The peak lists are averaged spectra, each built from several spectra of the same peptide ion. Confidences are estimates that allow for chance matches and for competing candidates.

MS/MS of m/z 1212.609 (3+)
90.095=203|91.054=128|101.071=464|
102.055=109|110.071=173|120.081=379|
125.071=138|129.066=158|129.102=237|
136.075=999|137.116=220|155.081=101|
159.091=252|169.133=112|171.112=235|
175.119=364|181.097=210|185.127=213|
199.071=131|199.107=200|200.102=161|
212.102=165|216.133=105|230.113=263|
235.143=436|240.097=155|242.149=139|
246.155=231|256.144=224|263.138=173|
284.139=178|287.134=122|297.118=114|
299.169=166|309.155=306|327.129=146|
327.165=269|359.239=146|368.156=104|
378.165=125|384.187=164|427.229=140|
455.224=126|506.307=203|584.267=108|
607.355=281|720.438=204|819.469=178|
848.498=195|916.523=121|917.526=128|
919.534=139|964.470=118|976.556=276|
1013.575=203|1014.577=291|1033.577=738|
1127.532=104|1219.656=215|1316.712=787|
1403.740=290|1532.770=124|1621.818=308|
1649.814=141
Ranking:
1. YVDTQLPVREDFSVPTQGAESPWGGAQLTFIAR | 99%
Mods: none | Formula: C164H247N43O51 | Share of listed intensity explained: 75% | From protein: Protein YnjB (ynjB, P76223) | Protein positions: 126-158 | Organism: Escherichia coli | Order taken from the database: Y1-V2, T4-V14, P15-A19
Fragment assignments: [(101.071, "imm Q"), (102.055, "imm E"), (120.081, "imm F"), (129.066, "GA internal"), (136.075, "imm Y"), (159.091, "imm W"), (171.112, "PT-CO internal"), (175.119, "y(1)"), (181.097, "PT-H2O internal"), (185.127, "IA internal"), (199.107, "PT internal"), (200.102, "AQ internal"), (212.102, "TQ-H2O internal"), (230.113, "TQ internal"), (235.143, "a(2)"), (242.149, "QL internal"), (246.155, "y(2)"), (256.144, "PW-CO internal"), (263.138, "b(2)"), (284.139, "PW internal"), (287.134, "TQG internal"), (309.155, "PTQ-H2O internal"), (327.165, "PTQ internal"), (359.239, "y(3)"), (378.165, "b(3)"), (384.187, "PTQG internal"), (455.224, "PTQGA internal"), (506.307, "y(4)"), (584.267, "PTQGAE internal"), (607.355, "y(5)"), (720.438, "y(6)"), (848.498, "y(7)"), (919.534, "y(8)"), (976.556, "y(9)"), (1033.577, "y(10)"), (1219.656, "y(11)"), (1316.712, "y(12)"), (1403.740, "y(13)"), (1532.770, "y(14)"), (1621.818, "a(14)"), (1649.814, "b(14)")]

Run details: The sample was prepared from Escherichia coli. For these spectra the fragmentation method was HCD.